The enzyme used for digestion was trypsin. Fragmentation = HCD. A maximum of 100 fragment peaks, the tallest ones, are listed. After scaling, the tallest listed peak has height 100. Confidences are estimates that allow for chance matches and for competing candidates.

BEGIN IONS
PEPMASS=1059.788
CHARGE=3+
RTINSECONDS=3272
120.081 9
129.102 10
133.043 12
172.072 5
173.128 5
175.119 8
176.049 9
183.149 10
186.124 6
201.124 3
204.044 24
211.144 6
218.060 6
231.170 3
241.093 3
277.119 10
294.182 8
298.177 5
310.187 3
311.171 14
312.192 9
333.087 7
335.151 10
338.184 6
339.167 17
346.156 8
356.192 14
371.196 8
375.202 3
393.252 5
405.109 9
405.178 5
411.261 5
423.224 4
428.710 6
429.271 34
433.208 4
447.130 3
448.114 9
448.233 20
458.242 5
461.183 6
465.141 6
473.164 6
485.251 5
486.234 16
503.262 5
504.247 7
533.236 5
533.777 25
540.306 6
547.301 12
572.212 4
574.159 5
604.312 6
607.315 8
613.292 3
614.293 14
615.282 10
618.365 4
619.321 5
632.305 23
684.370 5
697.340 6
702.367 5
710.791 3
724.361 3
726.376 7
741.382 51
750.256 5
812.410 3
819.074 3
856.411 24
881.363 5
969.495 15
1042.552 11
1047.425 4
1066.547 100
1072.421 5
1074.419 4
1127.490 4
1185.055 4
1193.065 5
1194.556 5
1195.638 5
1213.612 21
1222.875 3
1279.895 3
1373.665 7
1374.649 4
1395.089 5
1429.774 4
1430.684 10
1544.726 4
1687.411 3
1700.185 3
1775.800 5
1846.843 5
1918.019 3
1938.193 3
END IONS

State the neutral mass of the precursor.
The calculation (m/z − 1.00728) × 3 returns 3176.342 Da.

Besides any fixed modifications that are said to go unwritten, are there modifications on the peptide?
Yes, namely carbamylation on the N-terminus, carbamidomethylation on C1, carbamidomethylation on C4, carbamidomethylation on C17 and carbamidomethylation on C26.

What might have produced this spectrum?
(+43.01)-C(+57.02)EDC(+57.02)GKPLSIEADDNGC(+57.02)FPLDGHVLC(+57.02)R
Match confidence: firm

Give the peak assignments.
* 120.081 = imm(F)
* 133.043 = imm(C(cam))
* 172.072 = internal NG
* 173.128 = internal LS-CO
* 175.119 = y1
* 176.049 = a1
* 183.149 = internal PL-CO
* 186.124 = internal GK
* 201.124 = internal LS
* 204.044 = b1
* 211.144 = internal PL
* 218.060 = internal C(+57.02)G
* 298.177 = internal PLS
* 333.087 = b2
* 335.151 = y2
* 346.156 = internal C(+57.02)GK
* 371.196 = y6++
* 405.109 = internal EDC(+57.02)
* 411.261 = internal PLSI
* 428.710 = y7++
* 447.130 = internal DNGC(+57.02)
* 448.114 = b3
* 448.233 = y3
* 461.183 = internal DC(+57.02)GK
* 485.251 = y8++
* 533.777 = y9++
* 540.306 = internal PLSIE
* 547.301 = y4
* 607.315 = y10++
* 619.321 = internal PLDGHV
* 684.370 = y5
* 724.361 = y6-NH3
* 741.382 = y6
* 856.411 = y7
* 969.495 = y8
* 1066.547 = y9
* 1072.421 = b9-H2O
* 1193.065 = y21++
* 1213.612 = y10
* 1430.684 = y12
* 1544.726 = y13

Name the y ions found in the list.
y1, y2, y3, y4, y5, y6, y7, y8, y9, y10, y12, y13 and y21.

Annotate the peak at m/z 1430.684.
What appears at m/z 1430.684 is y12, namely the last 12 residues (GCFPLDGHVLCR), charge 1+.

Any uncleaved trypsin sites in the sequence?
None.

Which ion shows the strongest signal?
The m/z 1066.547 peak is y9, meaning the last 9 residues (PLDGHVLCR), charge 1+.